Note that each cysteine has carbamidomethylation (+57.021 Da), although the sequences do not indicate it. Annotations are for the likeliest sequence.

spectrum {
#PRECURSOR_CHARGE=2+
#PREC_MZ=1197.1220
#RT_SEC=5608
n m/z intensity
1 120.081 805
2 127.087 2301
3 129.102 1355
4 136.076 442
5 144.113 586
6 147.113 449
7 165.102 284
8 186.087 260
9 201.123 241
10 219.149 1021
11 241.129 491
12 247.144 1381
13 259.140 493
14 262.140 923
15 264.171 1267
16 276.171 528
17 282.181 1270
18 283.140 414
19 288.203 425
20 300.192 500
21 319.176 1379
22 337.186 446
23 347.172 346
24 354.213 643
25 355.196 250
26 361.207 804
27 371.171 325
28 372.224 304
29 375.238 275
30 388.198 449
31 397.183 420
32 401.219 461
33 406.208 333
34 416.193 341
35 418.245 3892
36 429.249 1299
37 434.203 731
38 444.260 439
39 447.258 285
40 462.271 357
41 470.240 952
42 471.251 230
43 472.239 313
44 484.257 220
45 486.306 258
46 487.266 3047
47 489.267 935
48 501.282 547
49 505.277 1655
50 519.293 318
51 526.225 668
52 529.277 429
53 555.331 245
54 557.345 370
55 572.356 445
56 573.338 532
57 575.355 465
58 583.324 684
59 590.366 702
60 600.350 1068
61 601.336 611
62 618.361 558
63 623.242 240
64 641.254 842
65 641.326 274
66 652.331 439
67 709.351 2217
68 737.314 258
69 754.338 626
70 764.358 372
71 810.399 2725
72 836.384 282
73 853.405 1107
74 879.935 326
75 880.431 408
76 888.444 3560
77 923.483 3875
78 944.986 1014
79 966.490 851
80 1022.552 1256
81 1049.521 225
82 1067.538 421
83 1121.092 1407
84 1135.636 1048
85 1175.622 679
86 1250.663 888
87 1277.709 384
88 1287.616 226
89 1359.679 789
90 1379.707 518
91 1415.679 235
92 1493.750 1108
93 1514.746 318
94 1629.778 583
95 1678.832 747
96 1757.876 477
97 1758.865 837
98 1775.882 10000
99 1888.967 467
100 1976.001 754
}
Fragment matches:
ion	m/z
y16	1775.882
b3	418.245
y8	923.483
y16^2+	888.444
b4-18	487.266
y7	810.399
y6	709.351
b4	505.277
b2	247.144
FK[+43.0058] internal	319.176
y1-18	129.102
y9	1022.552
y13	1493.750
b5-18	600.350
y10	1135.636
a2	219.149
y17^2+	944.986
y4	489.267
y2	262.140
y11	1250.663
PGQNED internal	641.254
y16-17	1758.865
F immonium	120.081
y3	361.207
y18	1976.001
y15	1678.832
a5	590.366
PGQNE internal	526.225
K[+43.0058]SL-18 internal	354.213
b5-17	601.336
b5	618.361
y12	1379.707
K[+43.0058]S internal	259.140
K[+43.0058]S-18 internal	241.129
y16-18	1757.876
y17	1888.967
b3-17	401.219
y1	147.113
FK[+43.0058]S-18 internal	388.198
Y immonium	136.076
y5	652.331
PGQN internal	397.183
PGQ internal	283.140
y16-17^2+ M+1	880.431
FK[+43.0058]S internal	406.208
y16-17^2+	879.935
FK[+43.0058]SL internal	519.293
y4-17	472.239
K[+43.0058]SL internal	372.224
GQ internal	186.087
SLPG internal	355.196
SL internal	201.123
Peptide call: VFK[+43.0058]SLPGQNEDLVLTGYQVDK [weak]; alternatively [+43.0058]-VFKSLPGQNEDLVLTGYQVDK [weak]

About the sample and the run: The sample comes from Homo sapiens. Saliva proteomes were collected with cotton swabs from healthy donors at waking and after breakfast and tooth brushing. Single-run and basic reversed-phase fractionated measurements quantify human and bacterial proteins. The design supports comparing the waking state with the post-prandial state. Experimental condition: material: saliva; clinical group: healthy; fraction: 5. Protease: trypsin. Fragmentation: HCD.